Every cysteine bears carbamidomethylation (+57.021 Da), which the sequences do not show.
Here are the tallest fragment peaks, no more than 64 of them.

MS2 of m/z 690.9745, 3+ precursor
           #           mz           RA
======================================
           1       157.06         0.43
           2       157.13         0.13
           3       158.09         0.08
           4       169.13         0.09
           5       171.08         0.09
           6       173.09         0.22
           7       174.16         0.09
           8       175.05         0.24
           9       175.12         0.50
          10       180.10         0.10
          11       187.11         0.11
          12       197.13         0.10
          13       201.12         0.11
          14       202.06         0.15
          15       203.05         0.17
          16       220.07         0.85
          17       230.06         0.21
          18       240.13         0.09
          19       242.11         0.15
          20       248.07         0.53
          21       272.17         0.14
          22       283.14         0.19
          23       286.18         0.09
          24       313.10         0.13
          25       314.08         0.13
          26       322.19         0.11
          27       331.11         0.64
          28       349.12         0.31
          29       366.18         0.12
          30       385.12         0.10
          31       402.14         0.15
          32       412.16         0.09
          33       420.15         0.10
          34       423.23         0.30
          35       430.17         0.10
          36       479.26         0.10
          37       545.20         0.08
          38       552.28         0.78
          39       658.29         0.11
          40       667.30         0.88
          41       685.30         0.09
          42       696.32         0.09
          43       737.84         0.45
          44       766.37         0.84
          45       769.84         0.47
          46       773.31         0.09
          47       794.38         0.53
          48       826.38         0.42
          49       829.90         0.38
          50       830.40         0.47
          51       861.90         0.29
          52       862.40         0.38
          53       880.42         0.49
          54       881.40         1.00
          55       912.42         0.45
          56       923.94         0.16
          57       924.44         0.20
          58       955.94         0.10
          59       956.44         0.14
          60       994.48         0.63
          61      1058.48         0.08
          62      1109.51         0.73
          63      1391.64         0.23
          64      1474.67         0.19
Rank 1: CSTALM(ox)N(-nh3)GKDLDVDETFR (more likely than not)
Peak identities: y1-NH3 at 158.09; TA internal at 173.09; y1 at 175.12; a2 at 220.07; b2-H2O at 230.06; b2 at 248.07; N(-nh3)GK internal at 283.14; TAL internal at 286.18; y2 at 322.19; b3-H2O at 331.11; b3 at 349.12; b4-H2O at 402.14; b4 at 420.15; y3 at 423.23; M(ox)N(-nh3)GK internal at 430.17; y4 at 552.28; y5 at 667.30; precursor-NH3+++ at 685.30; y12++ at 696.32; y13-CH4SO++ at 737.84; y6 at 766.37; y13++ at 769.84; y14-CH4SO++ at 794.38; y14++ at 826.38; y15-CH4SO++ at 829.90; y15-CH4SO++ isotope at 830.40; y15++ at 861.90; y15++ isotope at 862.40; y16-CH4SO++ at 880.42; y7 at 881.40; y16++ at 912.42; y17-CH4SO++ at 923.94; y17-CH4SO++ isotope at 924.44; y17++ at 955.94; y8 at 994.48; y9 at 1109.51; y12 at 1391.64; y13-CH4SO at 1474.67

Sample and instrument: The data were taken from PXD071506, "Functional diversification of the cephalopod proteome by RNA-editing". Species in the dataset: Homo sapiens and Doryteuthis pealeii. enzyme=trypsin. Fragmentation: HCD; instrument: Orbitrap Exploris 480.